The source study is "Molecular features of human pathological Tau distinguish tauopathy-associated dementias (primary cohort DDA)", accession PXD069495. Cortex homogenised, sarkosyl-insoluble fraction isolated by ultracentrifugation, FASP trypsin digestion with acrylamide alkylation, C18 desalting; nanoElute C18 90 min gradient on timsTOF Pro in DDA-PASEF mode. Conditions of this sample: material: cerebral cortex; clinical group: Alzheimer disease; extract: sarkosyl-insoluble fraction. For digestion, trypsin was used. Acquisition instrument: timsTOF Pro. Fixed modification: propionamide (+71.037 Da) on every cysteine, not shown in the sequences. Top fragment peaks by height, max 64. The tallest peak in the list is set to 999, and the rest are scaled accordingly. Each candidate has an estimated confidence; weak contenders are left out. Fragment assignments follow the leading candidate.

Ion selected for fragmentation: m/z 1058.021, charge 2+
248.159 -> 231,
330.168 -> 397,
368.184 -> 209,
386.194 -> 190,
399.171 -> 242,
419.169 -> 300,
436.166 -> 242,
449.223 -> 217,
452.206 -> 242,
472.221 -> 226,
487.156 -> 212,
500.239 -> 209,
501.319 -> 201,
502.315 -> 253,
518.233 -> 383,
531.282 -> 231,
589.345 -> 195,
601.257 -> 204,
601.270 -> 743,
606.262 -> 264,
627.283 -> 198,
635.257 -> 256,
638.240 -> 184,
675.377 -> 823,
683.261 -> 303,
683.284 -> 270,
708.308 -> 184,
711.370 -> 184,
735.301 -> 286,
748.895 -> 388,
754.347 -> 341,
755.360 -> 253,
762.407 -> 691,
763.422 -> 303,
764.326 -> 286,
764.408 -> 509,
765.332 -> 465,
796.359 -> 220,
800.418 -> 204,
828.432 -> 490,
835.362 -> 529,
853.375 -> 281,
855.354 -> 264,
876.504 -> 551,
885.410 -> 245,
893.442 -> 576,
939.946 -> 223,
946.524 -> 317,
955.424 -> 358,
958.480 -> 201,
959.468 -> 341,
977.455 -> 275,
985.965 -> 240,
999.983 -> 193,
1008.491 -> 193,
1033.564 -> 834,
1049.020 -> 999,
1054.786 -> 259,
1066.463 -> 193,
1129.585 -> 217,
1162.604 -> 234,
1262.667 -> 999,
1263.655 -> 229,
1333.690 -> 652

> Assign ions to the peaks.
y2 +TK at 248.159, y4 +RP at 501.319, y6 +SS at 675.377, y7 +S at 762.407, y9 +AL at 946.524, y10 +S at 1033.564, y12 +TQ at 1262.667, y13 +A at 1333.690, y14^2 +Y at 748.895, y17^2 +MGT at 893.442, y19^2 +TE at 1008.491, b3 +VTE at 330.168, b5 +MG at 518.233, b8 +TYA at 853.375, y19-NH3^2 at 999.983, b6-H2O at 601.270, b7-H2O at 764.326, b8-H2O at 835.362, precursor-H2O^2 at 1049.020

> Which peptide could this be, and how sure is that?
VTEMGTYATQSALSSSRPTK
Confidence: near certain, 99%

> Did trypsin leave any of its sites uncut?
Zero missed sites.

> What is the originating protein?
Coatomer subunit beta (COPB1, P53618), residues 515 to 534.

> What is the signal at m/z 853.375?
The peak at m/z 853.375 belongs to b8, i.e. the first 8 residues (VTEMGTYA), charge 1+.

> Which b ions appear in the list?
b3, b5 and b8.